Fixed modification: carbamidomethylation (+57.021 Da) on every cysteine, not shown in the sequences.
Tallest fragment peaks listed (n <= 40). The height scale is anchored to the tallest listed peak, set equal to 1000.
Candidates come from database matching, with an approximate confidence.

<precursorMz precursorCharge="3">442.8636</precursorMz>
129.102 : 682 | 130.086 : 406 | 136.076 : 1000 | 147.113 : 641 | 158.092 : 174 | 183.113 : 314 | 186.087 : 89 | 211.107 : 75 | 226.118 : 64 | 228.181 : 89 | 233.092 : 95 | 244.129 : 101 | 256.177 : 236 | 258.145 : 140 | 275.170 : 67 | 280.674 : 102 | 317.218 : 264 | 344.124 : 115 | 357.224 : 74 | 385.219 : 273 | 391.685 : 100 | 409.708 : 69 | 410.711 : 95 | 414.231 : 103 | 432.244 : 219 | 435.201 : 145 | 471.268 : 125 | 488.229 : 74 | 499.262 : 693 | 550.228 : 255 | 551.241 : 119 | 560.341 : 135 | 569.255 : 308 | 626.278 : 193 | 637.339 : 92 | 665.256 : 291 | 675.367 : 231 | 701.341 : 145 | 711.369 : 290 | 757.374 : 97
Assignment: RVENYDDCQK [confident]
Molecular formula: C53H83N17O21S
Error: +1.5 ppm
Explained intensity: 58%
Bonds covered: 8 of 9
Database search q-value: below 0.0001
Organism: Trichoplusia ni
Measured neutral mass: 1325.569 Da
Assignments: y1-H2O = 129.102, y1-NH3 = 130.086, Imm-Y = 136.076, y1 = 147.113, a2 = 228.181, b2 = 256.177, y2-NH3 = 258.145, y2 = 275.170, a3 = 357.224, b3 = 385.219, y3 = 435.201, a4 = 471.268, b4 = 499.262, y4 = 550.228, y5 = 665.256

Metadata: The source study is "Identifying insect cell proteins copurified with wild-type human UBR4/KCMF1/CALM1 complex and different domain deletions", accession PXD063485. The specimen is from Trichoplusia ni. Protease for the digest: trypsin. Which instrument and fragmentation? Orbitrap Exploris 480 and HCD.